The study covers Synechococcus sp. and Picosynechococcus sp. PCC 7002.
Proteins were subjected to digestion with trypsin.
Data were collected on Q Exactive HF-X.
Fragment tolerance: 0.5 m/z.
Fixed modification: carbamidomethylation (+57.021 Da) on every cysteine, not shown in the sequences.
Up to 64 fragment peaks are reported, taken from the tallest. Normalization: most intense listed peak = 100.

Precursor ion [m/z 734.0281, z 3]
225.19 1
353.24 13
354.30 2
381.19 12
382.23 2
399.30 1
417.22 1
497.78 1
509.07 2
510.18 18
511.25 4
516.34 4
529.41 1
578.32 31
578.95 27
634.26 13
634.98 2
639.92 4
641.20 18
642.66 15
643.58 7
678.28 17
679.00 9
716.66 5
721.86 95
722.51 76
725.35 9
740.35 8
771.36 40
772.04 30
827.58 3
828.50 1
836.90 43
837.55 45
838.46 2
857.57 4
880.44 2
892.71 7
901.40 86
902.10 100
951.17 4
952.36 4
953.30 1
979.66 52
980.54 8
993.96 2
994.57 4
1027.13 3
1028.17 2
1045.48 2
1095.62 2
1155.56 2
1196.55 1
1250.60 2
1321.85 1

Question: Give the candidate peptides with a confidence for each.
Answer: ELGVEMVSAEPPAKDEELEK (secure, 99%)

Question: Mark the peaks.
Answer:
1155.56  y10
578.32  y10 2+
642.66  y11 2+
678.28  y12 2+
721.86  y13 2+
771.36  y14 2+
836.90  y15 2+
901.40  y16 2+
951.17  y17 2+
979.66  y18 2+
1045.48  b10
1027.13  y19-H2O 2+
381.19  b4-H2O
510.18  b5-H2O
641.20  b6-H2O
740.35  b7-H2O
382.23  b4-H2O 13C
511.25  b5-H2O 13C

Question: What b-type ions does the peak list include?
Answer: b10.

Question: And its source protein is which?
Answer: Polyribonucleotide nucleotidyltransferase (pnp, B1XJU0, Picosynechococcus sp.), residues 223 to 242.

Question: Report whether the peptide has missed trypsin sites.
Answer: 1 found, after K14.

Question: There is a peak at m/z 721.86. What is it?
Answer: m/z 721.86, ion y13 2+, the last 13 residues (SAEPPAKDEELEK), charge 2+.